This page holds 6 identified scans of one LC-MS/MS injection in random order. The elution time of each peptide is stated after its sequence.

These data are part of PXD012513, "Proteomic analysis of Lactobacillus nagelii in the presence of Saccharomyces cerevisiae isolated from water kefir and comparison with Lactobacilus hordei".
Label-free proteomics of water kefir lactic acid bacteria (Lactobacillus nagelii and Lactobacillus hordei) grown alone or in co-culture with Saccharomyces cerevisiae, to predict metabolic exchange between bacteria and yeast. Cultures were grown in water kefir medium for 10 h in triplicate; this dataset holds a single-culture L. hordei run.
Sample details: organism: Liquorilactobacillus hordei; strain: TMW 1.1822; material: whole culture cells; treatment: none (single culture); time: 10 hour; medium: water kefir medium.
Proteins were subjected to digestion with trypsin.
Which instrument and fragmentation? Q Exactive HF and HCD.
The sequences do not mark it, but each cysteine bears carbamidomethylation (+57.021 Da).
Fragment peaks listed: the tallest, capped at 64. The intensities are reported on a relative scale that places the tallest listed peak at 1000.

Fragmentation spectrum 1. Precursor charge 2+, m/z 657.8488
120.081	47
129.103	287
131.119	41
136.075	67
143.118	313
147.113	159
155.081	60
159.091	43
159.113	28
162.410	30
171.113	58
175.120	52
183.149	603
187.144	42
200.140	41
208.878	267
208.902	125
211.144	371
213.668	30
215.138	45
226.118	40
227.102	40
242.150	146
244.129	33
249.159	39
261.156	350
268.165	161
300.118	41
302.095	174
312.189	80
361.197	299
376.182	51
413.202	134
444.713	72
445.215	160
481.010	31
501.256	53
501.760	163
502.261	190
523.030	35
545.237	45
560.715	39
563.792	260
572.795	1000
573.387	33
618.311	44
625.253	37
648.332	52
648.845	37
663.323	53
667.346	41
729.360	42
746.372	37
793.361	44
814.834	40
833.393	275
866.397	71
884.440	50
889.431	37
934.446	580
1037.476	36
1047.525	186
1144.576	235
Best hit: GLPLTSQELN[Deamidated]NK
Assignment confidence: fairly high, 95%
Ions assigned: y1-18 at 129.103; a2 at 143.118; y1 at 147.113; b2 at 171.113; internal LP-28 at 183.149; internal LT-28 at 187.144; internal LP at 211.144; internal LT at 215.138; y2-17 at 244.129; y2 at 261.156; b3 at 268.165; internal PLT at 312.189; y3 at 376.182; y10-18^2+ at 563.792; y10^2+ at 572.795; y5 at 618.311; precursor-18^2+ at 648.845; y6 at 746.372; y7 at 833.393; y8 at 934.446; y9 at 1047.525; y10 at 1144.576
Retention time: 63.0 min

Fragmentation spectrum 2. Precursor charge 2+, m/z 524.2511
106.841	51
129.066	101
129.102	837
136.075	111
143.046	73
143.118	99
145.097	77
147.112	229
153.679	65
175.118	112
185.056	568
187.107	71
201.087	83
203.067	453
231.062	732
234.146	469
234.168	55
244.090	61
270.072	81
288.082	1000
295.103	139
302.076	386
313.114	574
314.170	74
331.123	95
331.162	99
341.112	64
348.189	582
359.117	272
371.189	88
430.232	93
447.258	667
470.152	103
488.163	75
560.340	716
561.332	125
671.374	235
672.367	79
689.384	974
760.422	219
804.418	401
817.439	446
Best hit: DN[Deamidated]GAEIVNSK
Assignment confidence: fairly high, 95%
Ions assigned: internal GA at 129.066; y1-18 at 129.102; y1 at 147.112; internal AE at 201.087; a2 at 203.067; b2 at 231.062; y2 at 234.146; b3-18 at 270.072; b3 at 288.082; internal AEI at 314.170; a4 at 331.123; y3-17 at 331.162; b4-18 at 341.112; y3 at 348.189; b4 at 359.117; y4-17 at 430.232; y4 at 447.258; b5-18 at 470.152; b5 at 488.163; y5 at 560.340; y6-18 at 671.374; y6-17 at 672.367; y6 at 689.384; y7 at 760.422; y8 at 817.439
Retention time: 33.8 min

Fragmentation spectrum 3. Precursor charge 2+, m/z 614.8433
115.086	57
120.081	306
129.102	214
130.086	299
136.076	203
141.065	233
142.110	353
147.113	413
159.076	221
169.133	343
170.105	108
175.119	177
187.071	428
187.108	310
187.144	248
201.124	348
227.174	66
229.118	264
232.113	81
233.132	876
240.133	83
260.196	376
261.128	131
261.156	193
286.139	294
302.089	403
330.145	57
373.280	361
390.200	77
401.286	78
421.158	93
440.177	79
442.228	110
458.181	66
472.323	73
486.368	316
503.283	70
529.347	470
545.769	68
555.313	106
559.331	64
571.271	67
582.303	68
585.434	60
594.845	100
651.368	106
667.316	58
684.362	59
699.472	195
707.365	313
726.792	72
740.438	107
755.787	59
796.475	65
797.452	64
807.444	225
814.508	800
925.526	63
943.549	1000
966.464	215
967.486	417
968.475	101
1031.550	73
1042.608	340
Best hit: ADVEN[Deamidated]NVLLIK
Assignment confidence: fairly high, 95%
Ions assigned: y1-18 at 129.102; y1-17 at 130.086; y1 at 147.113; a2 at 159.076; b2 at 187.071; y2 at 260.196; b3 at 286.139; y3 at 373.280; internal N[Deamidated]NVL at 442.228; y4 at 486.368; y5 at 585.434; y6 at 699.472; y7 at 814.508; y8-18 at 925.526; y8 at 943.549; y9 at 1042.608
Retention time: 79.7 min

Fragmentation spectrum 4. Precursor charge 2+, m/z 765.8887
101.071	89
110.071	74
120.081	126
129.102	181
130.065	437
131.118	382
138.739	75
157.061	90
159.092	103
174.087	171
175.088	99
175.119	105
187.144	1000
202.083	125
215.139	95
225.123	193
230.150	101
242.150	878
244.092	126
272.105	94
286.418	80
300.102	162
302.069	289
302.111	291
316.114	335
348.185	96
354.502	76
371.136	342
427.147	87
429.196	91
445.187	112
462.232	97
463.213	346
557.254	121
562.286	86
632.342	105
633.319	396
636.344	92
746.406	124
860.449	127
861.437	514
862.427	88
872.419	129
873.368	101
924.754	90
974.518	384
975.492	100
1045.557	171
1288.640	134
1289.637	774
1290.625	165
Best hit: IQDEAIDIAVN[Deamidated]NSK
Assignment confidence: fairly high, 90%
Ions assigned: Imm-Q at 101.071; y1-18 at 129.102; b2-17 at 225.123; b2 at 242.150; internal DEA at 316.114; y3 at 348.185; internal DEAI at 429.196; y4 at 463.213; b5 at 557.254; y5 at 562.286; y6 at 633.319; y7 at 746.406; y8 at 861.437; y9 at 974.518; y10 at 1045.557; y12 at 1289.637
Retention time: 68.4 min

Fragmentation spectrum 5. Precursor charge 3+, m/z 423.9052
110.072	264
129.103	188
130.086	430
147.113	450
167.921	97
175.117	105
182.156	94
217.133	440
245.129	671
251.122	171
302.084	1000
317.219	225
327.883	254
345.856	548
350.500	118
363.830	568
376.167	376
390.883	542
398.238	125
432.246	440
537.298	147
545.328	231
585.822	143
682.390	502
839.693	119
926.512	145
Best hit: VPFMIHLN[Deamidated]GLK
Assignment confidence: high, 99%
Ions assigned: Imm-H at 110.072; y1-18 at 129.103; y1-17 at 130.086; y1 at 147.113; y3 at 317.219; internal PFM at 376.167; y10^3+ at 390.883; y7^2+ at 398.238; y4 at 432.246; y9^2+ at 537.298; y5 at 545.328; y10^2+ at 585.822; y6 at 682.390; y8 at 926.512
Retention time: 91.1 min

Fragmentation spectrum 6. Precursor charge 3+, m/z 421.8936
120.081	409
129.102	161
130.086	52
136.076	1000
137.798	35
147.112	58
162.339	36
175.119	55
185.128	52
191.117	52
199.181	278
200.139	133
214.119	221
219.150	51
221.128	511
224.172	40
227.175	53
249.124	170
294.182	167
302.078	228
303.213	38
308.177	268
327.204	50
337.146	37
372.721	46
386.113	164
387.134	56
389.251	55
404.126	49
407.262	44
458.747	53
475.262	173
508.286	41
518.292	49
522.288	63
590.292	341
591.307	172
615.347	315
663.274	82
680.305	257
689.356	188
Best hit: TFVNIVN[Deamidated]GDRK
Assignment confidence: high, 99%
Ions assigned: Imm-F at 120.081; y1-18 at 129.102; y1-17 at 130.086; y1 at 147.112; a2 at 221.128; b2 at 249.124; y2 at 303.213; internal VNI at 327.204; y8^2+ at 458.747; y4 at 475.262; y9^2+ at 508.286; y5 at 590.292; y6 at 689.356
Retention time: 58.0 min